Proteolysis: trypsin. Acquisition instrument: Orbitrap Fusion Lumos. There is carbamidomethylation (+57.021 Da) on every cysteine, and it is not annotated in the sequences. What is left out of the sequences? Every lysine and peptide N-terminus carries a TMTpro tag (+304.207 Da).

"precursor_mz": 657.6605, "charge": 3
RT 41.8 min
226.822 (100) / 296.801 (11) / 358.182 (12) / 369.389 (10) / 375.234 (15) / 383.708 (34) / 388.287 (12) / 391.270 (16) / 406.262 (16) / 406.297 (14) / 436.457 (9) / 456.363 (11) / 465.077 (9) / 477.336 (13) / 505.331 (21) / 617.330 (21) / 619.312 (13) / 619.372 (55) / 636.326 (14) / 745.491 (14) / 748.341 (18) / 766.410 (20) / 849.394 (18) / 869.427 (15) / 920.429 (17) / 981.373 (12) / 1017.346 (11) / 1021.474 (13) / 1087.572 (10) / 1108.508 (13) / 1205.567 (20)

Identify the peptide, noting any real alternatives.
TVNM(+15.99)PSTATEEDISR
Assignment confidence: 99%

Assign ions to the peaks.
{"375.234": "y3", "406.262": "b1", "477.336": "a2", "505.331": "b2", "619.312": "y5", "619.372": "b3", "636.326": "prec-CH4SO+++", "748.341": "y6", "766.410": "b4", "849.394": "y7", "920.429": "y8", "1021.474": "y9", "1108.508": "y10", "1205.567": "y11"}

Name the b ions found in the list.
b1, b2, b3 and b4.